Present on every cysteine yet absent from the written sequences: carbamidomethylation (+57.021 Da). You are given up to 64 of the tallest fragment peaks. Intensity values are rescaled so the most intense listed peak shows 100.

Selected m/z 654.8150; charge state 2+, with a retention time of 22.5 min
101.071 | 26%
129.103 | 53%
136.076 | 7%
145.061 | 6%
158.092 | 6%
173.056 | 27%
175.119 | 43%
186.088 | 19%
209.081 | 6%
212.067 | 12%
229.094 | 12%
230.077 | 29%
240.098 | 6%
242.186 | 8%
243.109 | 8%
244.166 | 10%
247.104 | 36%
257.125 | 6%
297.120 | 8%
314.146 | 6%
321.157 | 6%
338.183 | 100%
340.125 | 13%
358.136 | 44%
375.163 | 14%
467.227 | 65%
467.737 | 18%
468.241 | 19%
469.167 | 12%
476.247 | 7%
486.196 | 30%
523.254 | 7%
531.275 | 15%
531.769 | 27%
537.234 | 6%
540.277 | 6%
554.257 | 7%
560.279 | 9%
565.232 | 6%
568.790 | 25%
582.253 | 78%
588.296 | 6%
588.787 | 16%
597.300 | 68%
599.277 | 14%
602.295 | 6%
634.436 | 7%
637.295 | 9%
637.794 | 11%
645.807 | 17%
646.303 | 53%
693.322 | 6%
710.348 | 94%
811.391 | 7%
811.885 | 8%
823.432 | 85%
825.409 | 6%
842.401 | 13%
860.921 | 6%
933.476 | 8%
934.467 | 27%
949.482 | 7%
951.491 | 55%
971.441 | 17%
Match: DGGQQLKDEYR
How sure: 0.99
Mods: none; Molecular formula: C54H85N17O21; Error: +3.7 ppm; Intensity explained: 84%; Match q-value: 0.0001; Order not fixed by the main ion series: none
Fragment assignments: Imm-Q = 101.071; Imm-Y = 136.076; a2 = 145.061; y1-17 = 158.092; b2 = 173.056; y1 = 175.119; internal-GQ = 186.088; b3-18 = 212.067; b3 = 230.077; internal-LK = 242.186; internal-GGQ = 243.109; internal-QQ = 257.125; internal-GQQ = 314.146; y2-17 = 321.157; y2 = 338.183; b4-18 = 340.125; b4 = 358.136; y3 = 467.227; y7-17^2 = 467.737; y7-17^2 iso1 = 468.241; b5-17 = 469.167; y7^2 = 476.247; b5 = 486.196; y8-18^2 = 531.275; y8-17^2 = 531.769; y8^2 = 540.277; y9-17^2 = 560.279; y4-17 = 565.232; y9^2 = 568.790; y4 = 582.253; y10-18^2 = 588.296; y10-17^2 = 588.787; y10^2 = 597.300; b6 = 599.277; parent-18^2 = 645.807; parent-17^2 = 646.303; y5-17 = 693.322; y5 = 710.348; y6 = 823.432; b8 = 842.401; y7-18 = 933.476; y7-17 = 934.467; y7 = 951.491; b9 = 971.441

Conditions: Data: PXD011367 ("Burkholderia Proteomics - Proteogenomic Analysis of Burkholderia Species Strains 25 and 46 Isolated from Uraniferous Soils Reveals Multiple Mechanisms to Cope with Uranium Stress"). The sample was prepared from Burkholderia sp. H5.7(2011). Sample details: strain: SRS-46; genome: SAMN08567954; material: cells; treatment: untreated (no uranium); dose: 0 µM uranium; time: 1 day; medium: 4 M medium with 0.04% yeast extract. Proteins were subjected to digestion with trypsin. Acquired on Q Exactive.